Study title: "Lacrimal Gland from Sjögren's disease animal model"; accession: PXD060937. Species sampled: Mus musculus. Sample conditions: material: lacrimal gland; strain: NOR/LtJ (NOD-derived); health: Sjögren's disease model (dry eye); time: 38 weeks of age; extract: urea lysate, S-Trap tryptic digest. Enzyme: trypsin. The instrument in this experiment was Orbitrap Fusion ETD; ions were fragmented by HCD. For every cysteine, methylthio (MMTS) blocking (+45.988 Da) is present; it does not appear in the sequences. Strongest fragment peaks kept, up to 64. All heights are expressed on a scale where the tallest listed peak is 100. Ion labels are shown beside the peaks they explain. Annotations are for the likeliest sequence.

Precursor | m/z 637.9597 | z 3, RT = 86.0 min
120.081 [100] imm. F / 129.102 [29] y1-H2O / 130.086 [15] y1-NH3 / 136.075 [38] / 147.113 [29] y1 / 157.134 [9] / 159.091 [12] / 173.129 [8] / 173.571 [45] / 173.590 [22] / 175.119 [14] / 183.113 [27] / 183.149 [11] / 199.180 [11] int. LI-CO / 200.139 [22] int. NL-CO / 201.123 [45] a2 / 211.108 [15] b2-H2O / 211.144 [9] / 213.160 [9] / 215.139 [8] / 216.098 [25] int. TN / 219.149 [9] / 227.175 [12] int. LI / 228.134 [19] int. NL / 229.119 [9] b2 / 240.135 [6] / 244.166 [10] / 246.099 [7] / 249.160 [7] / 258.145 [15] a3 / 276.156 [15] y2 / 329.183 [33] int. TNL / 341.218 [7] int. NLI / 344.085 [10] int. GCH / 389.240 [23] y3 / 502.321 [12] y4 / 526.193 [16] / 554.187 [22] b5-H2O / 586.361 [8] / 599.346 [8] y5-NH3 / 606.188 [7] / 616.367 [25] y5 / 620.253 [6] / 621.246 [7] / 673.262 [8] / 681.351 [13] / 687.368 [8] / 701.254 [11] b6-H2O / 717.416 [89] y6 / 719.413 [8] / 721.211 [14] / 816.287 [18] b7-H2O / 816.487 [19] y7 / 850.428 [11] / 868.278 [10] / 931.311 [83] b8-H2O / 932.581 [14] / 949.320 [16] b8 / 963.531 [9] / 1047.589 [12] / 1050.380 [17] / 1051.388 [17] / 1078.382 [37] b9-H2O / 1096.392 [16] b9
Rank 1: EVGCHFDDFVTNLIEK
Certainty: near certain
Also possible: none close
Mods: only the fixed ones
Chemical formula: C84H126N20O27S2
Mass error: +1.6 ppm
Share of listed intensity explained: 64%
From protein: Sterol O-acyltransferase 1 (Soat1, Q61263)
Residues: 58-73
Species: Mus musculus